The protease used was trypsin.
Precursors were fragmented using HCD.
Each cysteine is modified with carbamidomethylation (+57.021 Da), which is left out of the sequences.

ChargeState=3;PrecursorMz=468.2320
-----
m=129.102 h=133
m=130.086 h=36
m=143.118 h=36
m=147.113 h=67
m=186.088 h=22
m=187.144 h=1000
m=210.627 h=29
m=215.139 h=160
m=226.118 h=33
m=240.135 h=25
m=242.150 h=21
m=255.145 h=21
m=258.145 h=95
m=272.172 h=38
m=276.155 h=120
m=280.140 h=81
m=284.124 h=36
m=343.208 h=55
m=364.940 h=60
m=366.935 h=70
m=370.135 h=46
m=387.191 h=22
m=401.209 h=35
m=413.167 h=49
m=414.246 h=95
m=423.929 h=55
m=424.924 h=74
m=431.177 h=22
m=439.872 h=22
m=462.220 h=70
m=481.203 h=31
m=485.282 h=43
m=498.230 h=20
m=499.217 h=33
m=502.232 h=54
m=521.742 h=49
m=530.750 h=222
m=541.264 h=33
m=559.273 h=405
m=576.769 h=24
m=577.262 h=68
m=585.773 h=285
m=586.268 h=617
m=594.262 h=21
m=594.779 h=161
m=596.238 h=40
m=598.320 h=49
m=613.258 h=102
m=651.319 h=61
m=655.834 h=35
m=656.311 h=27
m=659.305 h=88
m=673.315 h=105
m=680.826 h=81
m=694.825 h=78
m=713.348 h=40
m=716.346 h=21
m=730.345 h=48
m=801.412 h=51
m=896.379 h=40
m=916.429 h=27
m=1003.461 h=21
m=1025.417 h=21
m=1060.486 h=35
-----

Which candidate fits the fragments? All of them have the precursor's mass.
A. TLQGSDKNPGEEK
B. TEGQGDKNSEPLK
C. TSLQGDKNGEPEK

A = TLQGSDKNPGEEK. The number of matched b and y ions is 15 for A, 2 for B and 9 for C.

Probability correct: 0.99
Marked peaks:
* 147.113 = y1
* 276.155 = y2
* 462.220 = y4
* 559.273 = y5
* 280.140 = y5++
* 673.315 = y6
* 801.412 = y7
* 401.209 = y7++
* 916.429 = y8
* 1003.461 = y9
* 1060.486 = y10
* 530.750 = y10++
* 594.779 = y11++
* 651.319 = y12++
* 215.139 = b2
* 129.102 = y1-H2O
* 130.086 = y1-NH3
* 258.145 = y2-H2O
* 387.191 = y3-H2O
* 541.264 = y5-H2O
* 521.742 = y10-H2O++
* 585.773 = y11-H2O++
* 586.268 = y11-NH3++
* 713.348 = b7-NH3
* 187.144 = a2
* 186.088 = internal-QG
* 242.150 = internal-LQ
* 284.124 = internal-PGE
* 413.167 = internal-PGEE